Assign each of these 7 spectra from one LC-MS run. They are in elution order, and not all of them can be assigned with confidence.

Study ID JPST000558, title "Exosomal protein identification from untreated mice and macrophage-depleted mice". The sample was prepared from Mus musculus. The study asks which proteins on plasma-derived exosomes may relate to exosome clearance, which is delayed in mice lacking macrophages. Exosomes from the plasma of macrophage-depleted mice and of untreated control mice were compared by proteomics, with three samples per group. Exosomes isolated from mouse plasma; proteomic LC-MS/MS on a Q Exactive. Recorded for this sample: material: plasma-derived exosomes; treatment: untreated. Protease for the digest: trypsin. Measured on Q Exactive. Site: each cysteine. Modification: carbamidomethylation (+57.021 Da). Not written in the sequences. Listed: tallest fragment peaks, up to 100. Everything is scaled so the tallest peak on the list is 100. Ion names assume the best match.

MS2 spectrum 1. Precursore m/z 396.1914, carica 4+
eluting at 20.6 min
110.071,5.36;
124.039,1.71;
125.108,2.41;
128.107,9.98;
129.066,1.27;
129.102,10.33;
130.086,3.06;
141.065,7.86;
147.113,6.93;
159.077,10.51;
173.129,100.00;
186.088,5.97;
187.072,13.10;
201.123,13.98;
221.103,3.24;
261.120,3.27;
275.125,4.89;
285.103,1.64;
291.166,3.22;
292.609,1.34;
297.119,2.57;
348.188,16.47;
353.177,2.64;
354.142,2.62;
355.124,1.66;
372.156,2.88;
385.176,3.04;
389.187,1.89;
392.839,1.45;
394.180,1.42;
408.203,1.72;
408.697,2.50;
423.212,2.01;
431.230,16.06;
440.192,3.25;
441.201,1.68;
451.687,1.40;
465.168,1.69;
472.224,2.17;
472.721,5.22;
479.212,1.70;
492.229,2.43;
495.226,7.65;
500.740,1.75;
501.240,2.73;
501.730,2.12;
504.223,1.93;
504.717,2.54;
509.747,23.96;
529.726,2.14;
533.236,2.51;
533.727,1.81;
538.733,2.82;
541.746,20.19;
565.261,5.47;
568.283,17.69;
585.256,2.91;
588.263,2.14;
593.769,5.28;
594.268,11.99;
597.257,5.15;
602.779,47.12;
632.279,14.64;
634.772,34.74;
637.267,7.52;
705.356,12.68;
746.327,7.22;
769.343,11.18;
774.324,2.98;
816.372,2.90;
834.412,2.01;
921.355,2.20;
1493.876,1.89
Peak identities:
- y1 +K, 147.113
- y3 +GS, 291.166
- y4 +G, 348.188
- y5 +M[Oxidation], 495.226
- y6 +H, 632.279
- y7 +H, 769.343
- y7^2+, 385.176
- y10^2+ +GQQ, 541.746
- y12^2+ +GE, 634.772
- b2 +LS, 201.123
- b14^3+, 479.212
- y1-H2O, 129.102
- y1-NH3, 130.086
- y6-CH4SO, 568.283
- y7-CH4SO^2+, 353.177
- y8-H2O^2+, 440.192
- y9-H2O^2+, 504.223
- y9-NH3^2+, 504.717
- y10-CH4SO^2+, 509.747
- y10-NH3^2+, 533.236
- y11-H2O^2+, 597.257
- y12-CH4SO^2+, 602.779
- a2, 173.129
- int(GE-CO), 159.077
- int(GQ), 186.088
- int(GE), 187.072
- int(HH), 275.125
- int(HM[Oxidation]), 285.103
- imm H, 110.071
Top candidate: LSIGEGQQHHM[Oxidation]GGSK
Estimated confidence: 99%
Next best: none in contention

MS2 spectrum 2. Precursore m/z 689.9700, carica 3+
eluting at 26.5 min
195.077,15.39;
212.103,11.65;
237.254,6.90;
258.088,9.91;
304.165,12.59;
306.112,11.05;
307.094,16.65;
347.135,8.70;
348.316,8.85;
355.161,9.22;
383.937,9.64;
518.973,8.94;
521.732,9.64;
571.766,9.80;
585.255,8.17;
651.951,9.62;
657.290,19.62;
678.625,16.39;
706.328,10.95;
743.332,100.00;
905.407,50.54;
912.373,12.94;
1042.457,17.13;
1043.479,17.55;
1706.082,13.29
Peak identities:
- y2 +ER, 304.165
- y5 +CIE, 706.328
- y7 +AQ, 905.407
- y8 +H, 1042.457
- y8^2+, 521.732
- y12^2+, 743.332
- y16^3+, 651.951
- b2 +NP, 212.103
- b2-NH3, 195.077
- int(PC), 258.088
- int(CSV), 347.135
- int(PEQ), 355.161
Top candidate: NPEQNPCSVHAQCIEER
Estimated confidence: 90%
Next best: none in contention

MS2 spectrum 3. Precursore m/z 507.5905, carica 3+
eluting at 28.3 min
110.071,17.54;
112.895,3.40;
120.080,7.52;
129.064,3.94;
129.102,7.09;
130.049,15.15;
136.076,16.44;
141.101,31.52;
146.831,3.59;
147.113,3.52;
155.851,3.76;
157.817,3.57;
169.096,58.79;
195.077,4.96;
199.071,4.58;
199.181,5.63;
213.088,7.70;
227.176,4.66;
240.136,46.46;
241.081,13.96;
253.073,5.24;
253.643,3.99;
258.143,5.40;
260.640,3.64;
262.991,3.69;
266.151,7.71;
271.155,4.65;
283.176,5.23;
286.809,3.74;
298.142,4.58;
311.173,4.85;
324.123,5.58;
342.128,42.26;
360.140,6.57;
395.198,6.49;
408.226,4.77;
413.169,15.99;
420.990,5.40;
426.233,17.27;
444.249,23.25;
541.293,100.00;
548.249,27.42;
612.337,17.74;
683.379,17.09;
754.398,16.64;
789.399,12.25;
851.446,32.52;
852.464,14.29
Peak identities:
- y1 +K, 147.113
- y4 +PAE, 444.249
- y5^2+ +A, 258.143
- y6 +P, 612.337
- y7 +A, 683.379
- y8 +A, 754.398
- y9 +P, 851.446
- y9^2+, 426.233
- b1 +[Acetyl]-S, 130.049
- b3 +ET, 360.140
- y1-H2O, 129.102
- b2-H2O, 241.081
- b3-H2O, 342.128
- b4-H2O, 413.169
- int(APA), 240.136
- int(PAP), 266.151
- int(PAE), 298.142
- int(APAA), 311.173
- int(PAAPA), 408.226
Top candidate: [Acetyl]-SETAPAAPAAPAPAEK
Estimated confidence: 99%
Next best: none in contention

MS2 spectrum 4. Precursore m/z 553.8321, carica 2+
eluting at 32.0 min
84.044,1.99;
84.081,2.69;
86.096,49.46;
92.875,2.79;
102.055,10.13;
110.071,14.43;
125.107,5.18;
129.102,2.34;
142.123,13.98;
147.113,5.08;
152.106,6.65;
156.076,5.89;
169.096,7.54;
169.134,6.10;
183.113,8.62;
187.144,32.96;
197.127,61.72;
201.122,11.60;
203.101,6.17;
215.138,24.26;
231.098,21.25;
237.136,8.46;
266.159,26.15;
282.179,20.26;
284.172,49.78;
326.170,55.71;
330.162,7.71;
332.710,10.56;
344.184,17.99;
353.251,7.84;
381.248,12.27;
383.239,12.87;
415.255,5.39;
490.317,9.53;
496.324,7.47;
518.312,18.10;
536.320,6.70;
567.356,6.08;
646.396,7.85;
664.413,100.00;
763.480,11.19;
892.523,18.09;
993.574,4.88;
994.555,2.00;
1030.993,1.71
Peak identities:
- y1 +K, 147.113
- y2 +H, 284.172
- y3 +V, 383.239
- y4 +L, 496.324
- y5 +A, 567.356
- y6 +P, 664.413
- y6^2+, 332.710
- y7 +V, 763.480
- y8 +E, 892.523
- y9 +T, 993.574
- b2 +LT, 215.138
- b3 +E, 344.184
- y1-H2O, 129.102
- y2-H2O, 266.159
- b2-H2O, 197.127
- b3-H2O, 326.170
- a2, 187.144
- int(PA), 169.096
- int(TE-CO), 203.101
- int(TE), 231.098
- int(VH), 237.136
- int(PAL), 282.179
- int(VPAL), 381.248
- imm E-H2O, 84.044
- imm K-NH3, 84.081
- imm L/I, 86.096
- imm E, 102.055
- imm H, 110.071
Top candidate: LTEVPALVHK
Estimated confidence: 99%
Next best: none in contention

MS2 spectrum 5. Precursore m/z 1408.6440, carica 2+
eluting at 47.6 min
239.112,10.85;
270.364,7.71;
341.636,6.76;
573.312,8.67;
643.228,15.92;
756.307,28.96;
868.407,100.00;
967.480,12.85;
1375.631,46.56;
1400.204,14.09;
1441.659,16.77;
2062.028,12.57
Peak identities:
- y8, 868.407
- y9 +V, 967.480
- y13, 1375.631
- b2 +TH, 239.112
- b6, 643.228
- b7 +I, 756.307
- b13, 1441.659
Top candidate: THSDSDILTNIEDPSSHVPEFSSSSK
Estimated confidence: 60%
Next best: none in contention

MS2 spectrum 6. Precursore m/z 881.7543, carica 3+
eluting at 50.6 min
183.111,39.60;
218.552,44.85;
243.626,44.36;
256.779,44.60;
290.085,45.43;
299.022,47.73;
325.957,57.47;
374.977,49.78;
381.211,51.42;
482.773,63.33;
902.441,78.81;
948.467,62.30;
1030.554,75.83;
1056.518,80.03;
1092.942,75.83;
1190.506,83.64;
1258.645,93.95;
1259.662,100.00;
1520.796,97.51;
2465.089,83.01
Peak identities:
- y3 +FSK, 381.211
- y8, 902.441
- y11 +DIK, 1258.645
- y13 +YV, 1520.796
- b17^2+, 948.467
- b2-H2O, 183.111
Top candidate: LSSSDEEDFLYVDIKGPTHEFSK
Estimated confidence: 60%
Next best: none in contention

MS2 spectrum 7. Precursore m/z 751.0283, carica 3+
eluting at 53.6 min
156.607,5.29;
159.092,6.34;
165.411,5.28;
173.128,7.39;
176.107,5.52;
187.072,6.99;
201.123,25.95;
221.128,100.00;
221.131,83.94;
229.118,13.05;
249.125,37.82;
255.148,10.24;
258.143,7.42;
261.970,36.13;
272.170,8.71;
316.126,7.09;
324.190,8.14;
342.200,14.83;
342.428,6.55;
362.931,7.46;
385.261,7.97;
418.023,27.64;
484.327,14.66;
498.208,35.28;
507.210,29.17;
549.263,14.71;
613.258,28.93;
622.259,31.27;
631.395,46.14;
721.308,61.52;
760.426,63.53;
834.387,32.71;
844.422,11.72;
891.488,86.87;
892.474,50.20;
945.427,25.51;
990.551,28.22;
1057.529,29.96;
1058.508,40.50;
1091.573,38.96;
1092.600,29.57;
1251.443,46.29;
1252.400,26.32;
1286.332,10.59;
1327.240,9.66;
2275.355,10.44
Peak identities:
- y2 +PR, 272.170
- y3 +L, 385.261
- y4 +V, 484.327
- y5 +F, 631.395
- y6 +E, 760.426
- y7 +M, 891.488
- y8 +V, 990.551
- y9 +T, 1091.573
- b9^2+, 507.210
- y2-NH3, 255.148
- b9-H2O^2+, 498.208
- b11-H2O^2+, 622.259
Top candidate: ESGEKEEHSFTVMEFVLPR
Estimated confidence: 99%
Next best: none in contention